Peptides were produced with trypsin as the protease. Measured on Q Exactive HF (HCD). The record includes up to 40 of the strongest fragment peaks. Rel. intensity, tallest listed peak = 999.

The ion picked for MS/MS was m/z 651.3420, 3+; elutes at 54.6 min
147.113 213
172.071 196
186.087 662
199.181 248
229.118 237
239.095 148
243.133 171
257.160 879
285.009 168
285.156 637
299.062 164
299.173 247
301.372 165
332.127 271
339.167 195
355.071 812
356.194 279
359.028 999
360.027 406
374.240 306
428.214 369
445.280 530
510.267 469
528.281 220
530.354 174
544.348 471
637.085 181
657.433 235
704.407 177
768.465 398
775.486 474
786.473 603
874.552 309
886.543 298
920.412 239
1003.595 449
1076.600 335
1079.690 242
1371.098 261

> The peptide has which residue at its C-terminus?
Residue: lysine (K).

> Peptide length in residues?
It has 17 residues.

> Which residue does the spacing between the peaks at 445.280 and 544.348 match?
The spacing comes out at 99.068. That corresponds to valine (V), residue mass 99.068.

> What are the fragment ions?
y1 = 147.113 | b1 = 172.071 | internal-AN = 186.087 | internal-VE = 229.118 | internal-EL = 243.133 | a2 = 257.160 | b2 = 285.156 | internal-ANL = 299.173 | b3-NH3 = 339.167 | b3 = 356.194 | y3 = 374.240 | y4 = 445.280 | b5-H2O = 510.267 | b5 = 528.281 | y5 = 544.348 | y6 = 657.433 | y7-H2O = 768.465 | y7 = 786.473 | b8 = 920.412

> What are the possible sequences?
(+57.02)-NLATAYDNFVELVANLK
Chance of being right: 0.90

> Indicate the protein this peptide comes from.
Programmed cell death 6-interacting protein (PDCD6IP, A0A8D0Q6H0), residues 660 to 676 (shared; other genes: 4).

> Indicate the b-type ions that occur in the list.
b1, b2, b3, b5 and b8.

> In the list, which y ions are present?
y1, y3, y4, y5, y6 and y7.